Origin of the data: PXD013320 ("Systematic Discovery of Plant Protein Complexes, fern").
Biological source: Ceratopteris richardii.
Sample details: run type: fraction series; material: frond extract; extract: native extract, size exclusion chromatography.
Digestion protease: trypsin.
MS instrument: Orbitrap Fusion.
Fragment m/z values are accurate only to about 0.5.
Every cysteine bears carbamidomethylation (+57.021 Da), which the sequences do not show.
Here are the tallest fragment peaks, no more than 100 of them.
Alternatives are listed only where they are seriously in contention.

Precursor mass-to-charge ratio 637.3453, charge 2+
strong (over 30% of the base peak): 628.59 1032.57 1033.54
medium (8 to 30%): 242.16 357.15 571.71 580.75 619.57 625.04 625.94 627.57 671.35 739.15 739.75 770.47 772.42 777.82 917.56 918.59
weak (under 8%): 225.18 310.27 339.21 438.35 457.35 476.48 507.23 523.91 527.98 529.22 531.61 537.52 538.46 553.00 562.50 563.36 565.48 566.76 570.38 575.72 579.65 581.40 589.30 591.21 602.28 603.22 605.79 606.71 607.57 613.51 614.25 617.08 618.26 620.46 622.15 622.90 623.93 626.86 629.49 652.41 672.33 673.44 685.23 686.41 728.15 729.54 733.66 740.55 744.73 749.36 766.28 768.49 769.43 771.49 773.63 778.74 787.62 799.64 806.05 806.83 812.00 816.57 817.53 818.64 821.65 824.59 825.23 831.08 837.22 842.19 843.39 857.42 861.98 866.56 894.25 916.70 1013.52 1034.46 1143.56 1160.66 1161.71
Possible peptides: {"IQDFVTLFYK": "secure, 99%"}
PTMs: none; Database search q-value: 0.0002; Precursor neutral mass: 1272.676 Da; Order taken from the database: Y9-K10
Fragment assignments:
- 225.18: b2-NH3
- 242.16: b2
- 310.27: y2
- 339.21: b3-H2O
- 357.15: b3
- 457.35: y3
- 570.38: y4
- 580.75: y9^2
- 628.59: prec-H2O^2
- 671.35: y5
- 672.33: y5 iso1
- 770.47: y6
- 771.49: y6 iso1
- 917.56: y7
- 918.59: y7 iso1
- 1032.57: y8
- 1033.54: y8 iso1
- 1143.56: y9-NH3
- 1160.66: y9
- 1161.71: y9 iso1